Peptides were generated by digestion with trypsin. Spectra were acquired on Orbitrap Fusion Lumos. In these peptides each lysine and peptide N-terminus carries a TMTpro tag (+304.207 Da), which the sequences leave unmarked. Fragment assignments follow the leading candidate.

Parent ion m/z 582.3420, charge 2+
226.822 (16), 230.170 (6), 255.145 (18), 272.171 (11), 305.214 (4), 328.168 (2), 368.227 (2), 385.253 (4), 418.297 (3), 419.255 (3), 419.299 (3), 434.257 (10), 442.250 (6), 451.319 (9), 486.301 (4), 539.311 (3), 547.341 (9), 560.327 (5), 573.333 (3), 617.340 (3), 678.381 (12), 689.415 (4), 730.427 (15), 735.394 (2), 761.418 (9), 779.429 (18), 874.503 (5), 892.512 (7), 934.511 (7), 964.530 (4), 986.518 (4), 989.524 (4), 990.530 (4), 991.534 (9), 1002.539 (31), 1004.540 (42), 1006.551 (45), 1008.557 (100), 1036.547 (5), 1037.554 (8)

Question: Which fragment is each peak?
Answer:
  272.171 y2
  385.253 y3
  486.301 y4
  617.340 y5
  730.427 y6
  434.257 b1
  547.341 b2
  678.381 b3
  779.429 b4
  892.512 b5
  255.145 y2-NH3
  368.227 y3-NH3
  761.418 b4-H2O
  874.503 b5-H2O
  573.333 p-H2O(2+)
  305.214 cleaved tag

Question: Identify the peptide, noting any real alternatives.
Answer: EIMTLPR
Confidence: near certain

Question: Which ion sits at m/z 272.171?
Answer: The annotation at m/z 272.171 is y2, which stands for the last 2 residues (PR), charge 1+.

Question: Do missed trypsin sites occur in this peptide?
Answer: None present.